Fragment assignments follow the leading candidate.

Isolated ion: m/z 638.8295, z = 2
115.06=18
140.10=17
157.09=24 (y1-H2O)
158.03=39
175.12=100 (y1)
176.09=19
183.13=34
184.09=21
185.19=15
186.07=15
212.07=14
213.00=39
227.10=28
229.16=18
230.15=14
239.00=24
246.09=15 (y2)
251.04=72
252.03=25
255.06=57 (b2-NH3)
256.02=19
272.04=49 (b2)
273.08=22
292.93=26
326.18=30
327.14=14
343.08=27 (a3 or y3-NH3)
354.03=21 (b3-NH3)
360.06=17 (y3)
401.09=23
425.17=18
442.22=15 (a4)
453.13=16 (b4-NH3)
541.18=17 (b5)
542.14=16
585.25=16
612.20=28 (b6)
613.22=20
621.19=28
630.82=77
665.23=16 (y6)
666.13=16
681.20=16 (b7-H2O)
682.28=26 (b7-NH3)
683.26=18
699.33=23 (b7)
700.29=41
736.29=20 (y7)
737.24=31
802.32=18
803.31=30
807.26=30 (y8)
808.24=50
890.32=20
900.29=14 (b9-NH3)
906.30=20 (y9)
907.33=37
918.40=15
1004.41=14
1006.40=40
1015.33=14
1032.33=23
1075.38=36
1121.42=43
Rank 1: RDVVAASMSNAR
Match probability: 99%
Runners-up: none in contention
Theoretical neutral mass: 1275.6354 Da
Error: +7.1 ppm
Share of listed intensity explained: 32%
Backbone bonds with an ion: 9 of 11
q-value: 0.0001
Residues whose order the peaks leave open: R1-D2, M8-S9

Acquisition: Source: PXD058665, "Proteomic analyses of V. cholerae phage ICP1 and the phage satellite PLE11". The study's record names Vibrio cholerae O1 biovar El Tor str. N16961 and Vibrio phage ICP1_2006_E. Recorded for this sample: strain: ICP1_2006_Dha_E deltaCRISPR deltacas2-3; material: purified ICP1 virions; genotype: PLE-negative host; treatment: infection with ICP1_2006_Dha_E deltaCRISPR deltacas2-3 at MOI 2.5. Digested with trypsin. Peptides were fragmented with HCD and the spectra were recorded on Orbitrap Fusion Lumos. The fragment scans are low resolution (about ±0.5 m/z).